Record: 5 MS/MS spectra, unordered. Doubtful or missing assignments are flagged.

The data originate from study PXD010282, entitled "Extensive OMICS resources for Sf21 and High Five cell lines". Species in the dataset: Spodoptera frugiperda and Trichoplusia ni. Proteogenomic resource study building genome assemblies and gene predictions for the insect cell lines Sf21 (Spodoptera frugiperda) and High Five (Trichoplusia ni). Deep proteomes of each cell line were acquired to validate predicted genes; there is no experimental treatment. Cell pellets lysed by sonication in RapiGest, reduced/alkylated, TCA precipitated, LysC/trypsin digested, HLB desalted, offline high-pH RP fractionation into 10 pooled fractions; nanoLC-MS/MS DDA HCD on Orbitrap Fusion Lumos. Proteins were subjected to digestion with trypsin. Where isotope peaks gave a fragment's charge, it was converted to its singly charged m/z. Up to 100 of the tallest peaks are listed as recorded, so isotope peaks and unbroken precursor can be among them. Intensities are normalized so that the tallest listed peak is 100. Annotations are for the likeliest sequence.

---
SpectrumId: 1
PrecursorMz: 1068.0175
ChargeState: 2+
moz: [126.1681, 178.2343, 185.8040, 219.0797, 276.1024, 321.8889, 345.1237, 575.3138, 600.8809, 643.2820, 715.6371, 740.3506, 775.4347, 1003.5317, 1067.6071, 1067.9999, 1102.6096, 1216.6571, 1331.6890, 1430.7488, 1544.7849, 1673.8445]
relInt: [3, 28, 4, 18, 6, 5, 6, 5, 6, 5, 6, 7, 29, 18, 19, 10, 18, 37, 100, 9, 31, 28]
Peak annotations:
b2 219.0797
b3 276.1024
b4-18 345.1237
y5 575.3138
y7 775.4347
y9 1003.5317
y10 1102.6096
y11 1216.6571
y12 1331.6890
y13 1430.7488
y14 1544.7849
y15 1673.8445
Possible identities:
1) M[Oxidation]AGSVENVN[Deamidated]NVLDSLLESAR | 0.90
2) M[Oxidation]AGSVENVNN[Deamidated]VLDSLLESAR | 0.10
The site of the modification is ambiguous.

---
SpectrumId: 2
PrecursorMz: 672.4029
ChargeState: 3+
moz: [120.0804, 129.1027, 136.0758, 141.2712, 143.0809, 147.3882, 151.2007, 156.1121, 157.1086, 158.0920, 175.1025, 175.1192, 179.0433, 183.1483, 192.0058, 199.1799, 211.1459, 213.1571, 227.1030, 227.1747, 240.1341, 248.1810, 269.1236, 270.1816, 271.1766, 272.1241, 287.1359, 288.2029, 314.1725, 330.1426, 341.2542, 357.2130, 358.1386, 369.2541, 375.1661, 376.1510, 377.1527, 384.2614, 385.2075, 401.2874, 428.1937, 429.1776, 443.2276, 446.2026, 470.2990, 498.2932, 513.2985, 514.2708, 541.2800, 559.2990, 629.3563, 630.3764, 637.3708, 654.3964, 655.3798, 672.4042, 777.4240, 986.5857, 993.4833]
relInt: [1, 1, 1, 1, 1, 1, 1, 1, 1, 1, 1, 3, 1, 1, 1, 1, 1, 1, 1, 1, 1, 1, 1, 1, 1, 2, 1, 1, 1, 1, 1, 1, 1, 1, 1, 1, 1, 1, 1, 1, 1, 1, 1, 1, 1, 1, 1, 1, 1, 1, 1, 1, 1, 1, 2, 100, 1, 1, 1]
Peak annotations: -
Possible identities: no peptide assigned

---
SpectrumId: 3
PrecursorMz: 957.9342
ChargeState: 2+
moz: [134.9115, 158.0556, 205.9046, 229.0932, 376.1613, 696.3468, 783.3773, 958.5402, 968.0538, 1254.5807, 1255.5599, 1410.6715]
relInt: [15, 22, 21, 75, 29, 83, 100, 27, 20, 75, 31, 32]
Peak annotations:
b2 158.0556
b3 229.0932
b4 376.1613
y6 696.3468
y7 783.3773
y11 1254.5807
y13 1410.6715
Possible identities:
1) [Carbamyl]-GGAFEGVEDQVSPFGYGR | 0.40

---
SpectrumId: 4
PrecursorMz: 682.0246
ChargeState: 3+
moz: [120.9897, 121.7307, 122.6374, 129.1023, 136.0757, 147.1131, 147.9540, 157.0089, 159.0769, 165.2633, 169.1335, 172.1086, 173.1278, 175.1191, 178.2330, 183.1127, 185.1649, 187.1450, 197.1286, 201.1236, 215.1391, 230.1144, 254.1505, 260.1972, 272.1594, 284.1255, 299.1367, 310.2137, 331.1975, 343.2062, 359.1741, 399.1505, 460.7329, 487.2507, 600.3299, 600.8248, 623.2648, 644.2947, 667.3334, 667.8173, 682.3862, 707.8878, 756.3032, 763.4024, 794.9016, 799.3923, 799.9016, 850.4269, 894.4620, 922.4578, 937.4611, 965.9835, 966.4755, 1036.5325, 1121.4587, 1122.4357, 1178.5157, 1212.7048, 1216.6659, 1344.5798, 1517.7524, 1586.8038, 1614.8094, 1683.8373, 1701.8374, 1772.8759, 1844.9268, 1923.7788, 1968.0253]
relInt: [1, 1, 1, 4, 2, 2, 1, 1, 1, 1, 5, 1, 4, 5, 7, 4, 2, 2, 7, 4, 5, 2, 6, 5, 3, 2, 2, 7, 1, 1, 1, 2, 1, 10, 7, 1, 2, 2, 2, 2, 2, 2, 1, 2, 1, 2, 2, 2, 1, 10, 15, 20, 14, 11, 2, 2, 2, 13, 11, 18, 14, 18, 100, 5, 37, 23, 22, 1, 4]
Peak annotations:
y1-18 129.1023
imm Y 136.0757
y1 147.1131
y5 487.2507
y6 600.3299
y7 763.4024
y8 850.4269
b8 894.4620
y9 937.4611
y10 1036.5325
Possible identities:
1) YTTGEKLTIVSSYLPGGEK via the M+1 peak | 0.90

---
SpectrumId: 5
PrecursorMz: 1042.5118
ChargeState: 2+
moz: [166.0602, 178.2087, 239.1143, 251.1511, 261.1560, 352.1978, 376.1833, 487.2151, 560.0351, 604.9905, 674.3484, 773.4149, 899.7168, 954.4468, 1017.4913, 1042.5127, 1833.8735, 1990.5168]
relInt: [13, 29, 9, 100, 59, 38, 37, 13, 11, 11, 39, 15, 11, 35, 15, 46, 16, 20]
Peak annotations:
int. HT 239.1143
b2 251.1511
y2 261.1560
b3 352.1978
y3 376.1833
y4-17 487.2151
y6 674.3484
y7 773.4149
b9 954.4468
y9 1017.4913
precursor^2 1042.5127
y17 1833.8735
Possible identities:
1) LHTLDSTADIEDVGLQN[Deamidated]NK | 0.85